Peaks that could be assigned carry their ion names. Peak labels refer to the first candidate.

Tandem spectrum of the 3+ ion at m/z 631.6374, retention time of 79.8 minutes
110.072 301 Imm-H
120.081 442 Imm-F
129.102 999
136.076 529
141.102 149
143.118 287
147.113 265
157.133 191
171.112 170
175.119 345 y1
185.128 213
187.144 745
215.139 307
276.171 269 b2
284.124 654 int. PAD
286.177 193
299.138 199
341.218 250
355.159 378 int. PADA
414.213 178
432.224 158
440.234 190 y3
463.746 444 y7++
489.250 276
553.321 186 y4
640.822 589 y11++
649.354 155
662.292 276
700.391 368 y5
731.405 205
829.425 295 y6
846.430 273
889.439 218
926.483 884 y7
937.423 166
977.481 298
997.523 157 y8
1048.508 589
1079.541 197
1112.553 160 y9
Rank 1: FKC[Trioxidation]SVPADAPEFIQHR (confidence 0.85)
Formula: C83H125N23O26S
Calculated mass: 1891.8887 Da
Error: +0.9 ppm
Matched intensity: 43%
Backbone bonds with an ion: 10 of 15
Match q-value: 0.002
From protein: Nebulin (Neb, A0A571BF58)

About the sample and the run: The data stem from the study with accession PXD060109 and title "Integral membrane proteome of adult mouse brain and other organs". The material is from Mus musculus. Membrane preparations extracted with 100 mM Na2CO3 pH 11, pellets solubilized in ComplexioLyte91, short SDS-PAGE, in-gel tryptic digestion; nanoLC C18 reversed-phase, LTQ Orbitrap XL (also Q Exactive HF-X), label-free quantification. Sample details: genotype: wild type; material: skeletal muscle; extract: integral membrane fraction (carbonate-extracted); time: adult. Protein cleavage by trypsin.